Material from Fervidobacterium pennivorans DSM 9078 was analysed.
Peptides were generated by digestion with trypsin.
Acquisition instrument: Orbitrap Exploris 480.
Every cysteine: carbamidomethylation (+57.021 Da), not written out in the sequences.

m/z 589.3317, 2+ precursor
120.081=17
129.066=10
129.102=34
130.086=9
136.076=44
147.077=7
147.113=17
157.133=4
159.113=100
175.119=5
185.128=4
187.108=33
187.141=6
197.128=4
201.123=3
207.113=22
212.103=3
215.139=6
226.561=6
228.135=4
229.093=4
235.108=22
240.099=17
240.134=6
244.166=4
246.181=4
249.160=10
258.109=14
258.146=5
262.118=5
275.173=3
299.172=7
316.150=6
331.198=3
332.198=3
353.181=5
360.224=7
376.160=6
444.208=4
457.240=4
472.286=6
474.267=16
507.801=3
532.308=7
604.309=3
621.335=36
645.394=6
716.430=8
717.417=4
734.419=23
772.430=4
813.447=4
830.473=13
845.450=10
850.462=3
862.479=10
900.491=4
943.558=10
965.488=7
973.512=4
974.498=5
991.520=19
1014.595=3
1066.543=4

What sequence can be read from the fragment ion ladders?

In neutral form, the 2+ precursor at m/z 589.3317 has a mass of 1176.649 Da.

y ions read from the C-terminal end; the starting point is water plus a proton (19.018):
y1 147.113: +128.095 = K
y2 275.173: +128.060 = Q
y4 532.308: +257.135 = perhaps A + W, or E + K, or R + T (order unknown)
y5 645.394: +113.086 = L/I
y6 716.430: +71.036 = A
y7 830.473: +114.043 = N
y8 943.558: +113.085 = L/I
y9 1014.595: +71.037 = A
What is left from the last y ion to MH+: 163.06 = Y

Sequence with mass gaps: YALNAL(257.135 Da)QK. L = Leu or Ile.

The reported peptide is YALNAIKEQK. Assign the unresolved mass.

- KE: calculated 257.138, observed 257.135
Total: 1176.650 Da calculated, 1176.649 Da from the precursor.

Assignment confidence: firm
Assignments:
129.102 y1-18
130.086 y1-17
136.076 imm. Y
147.113 y1
207.113 a2
235.108 b2
258.146 y2-17
275.173 y2
299.172 internal-ALN
472.286 y8^2
507.801 y9^2
532.308 y4
645.394 y5
716.430 y6
813.447 y7-17
830.473 y7
943.558 y8
1014.595 y9